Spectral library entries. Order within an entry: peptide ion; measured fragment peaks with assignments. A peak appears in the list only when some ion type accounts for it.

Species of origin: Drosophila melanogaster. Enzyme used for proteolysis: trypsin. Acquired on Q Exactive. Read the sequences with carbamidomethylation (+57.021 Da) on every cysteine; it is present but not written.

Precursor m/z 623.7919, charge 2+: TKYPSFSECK
120.081,8 immonium F
129.102,74 y1-H2O+
130.086,4 y1-NH3+
133.043,2 immonium C(cam)
136.076,5 immonium Y
147.113,7 y1+
157.097,2 int(PS-CO)
185.091,3 int(PS)
212.139,7 b2-H2O+
213.124,3 b2-NH3+
230.150,41 b2+
307.143,12 y2+
375.201,15 b3-H2O+
393.213,37 b3+
523.218,9 y4+
548.231,2 int(PSFSE)
670.286,6 y5+
854.372,100 y7+
1000.400,3 y8-NH3+
1017.435,23 y8+
ID confidence: 99%

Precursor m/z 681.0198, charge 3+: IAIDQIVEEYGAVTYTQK
102.055,22 immonium E
136.076,100 immonium Y
147.113,14 y1+
157.134,7 a2+
185.129,17 b2+
201.124,9 int(VT)
229.118,10 int(ID)
241.081,7 int(EE-H2O)
242.150,7 int(QI)
244.093,7 int(DQ)
258.144,7 y2-NH3+
259.092,9 int(EE)
275.171,7 y2+
357.177,15 int(IDQ)
376.219,25 y3+
539.283,12 y4+
541.297,23 b5+
640.331,38 y5+
654.385,14 b6+
739.392,29 y6+
806.395,27 y14-NH3++
867.455,44 y8+
ID confidence: 99%

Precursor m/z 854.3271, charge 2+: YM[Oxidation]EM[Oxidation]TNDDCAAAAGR
175.119,22 y1+
232.139,30 y2+
247.109,12 b2-CH4SO+
303.177,9 y3+
311.106,10 b2+
374.215,13 y4+
440.146,22 b3+
445.252,12 y5+
676.318,33 y7+
791.344,100 y8+
1020.415,35 y10+
1104.436,21 y11-NH3+
1121.459,52 y11+
ID confidence: 99%

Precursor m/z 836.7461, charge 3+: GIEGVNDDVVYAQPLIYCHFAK
101.069,5 immonium Q
102.056,4 immonium E
120.081,4 immonium F
129.102,2 y1-H2O+
136.076,17 immonium Y
143.118,45 a2+
147.113,3 y1+
171.112,25 b2+
183.150,6 int(PL-CO)
201.123,4 y2-NH3+
211.144,6 int(PL)
230.077,5 int(ND)
235.108,3 int(YA)
235.145,4 int(VY-CO)
263.139,2 int(VY)
345.104,11 int(NDD)
357.177,4 b4+
363.166,3 int(YAQ)
365.218,4 y3+
429.200,2 int(DDVV)
444.171,14 int(VNDD)
469.731,2 y7++
502.276,5 y4+
630.319,4 y10-NH3++
662.301,9 y5+
784.382,2 int(PLIYCH)
825.372,21 y6+
899.411,4 b9+
938.457,20 y7+
998.469,3 b10+
1051.534,3 y8+
1148.593,100 y9+
1259.614,10 y10-NH3+
1276.635,7 y10+
1347.670,6 y11+
1510.746,17 y12+
1609.802,5 y13+
ID confidence: 99%

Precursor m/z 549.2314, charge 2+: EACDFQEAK
120.081,17 immonium F
129.102,43 y1-H2O+
130.086,20 y1-NH3+
133.043,77 immonium C(cam)
147.113,35 y1+
173.092,33 a2+
183.077,29 b2-H2O+
218.150,32 y2+
329.183,26 y3-H2O+
343.107,24 b3-H2O+
347.193,12 y3+
458.132,20 b4-H2O+
458.225,14 y4-NH3+
475.254,12 y4+
475.702,48 y8-H2O++
622.318,37 y5+
720.321,11 y6-NH3+
737.342,100 y6+
897.369,45 y7+
ID confidence: 99%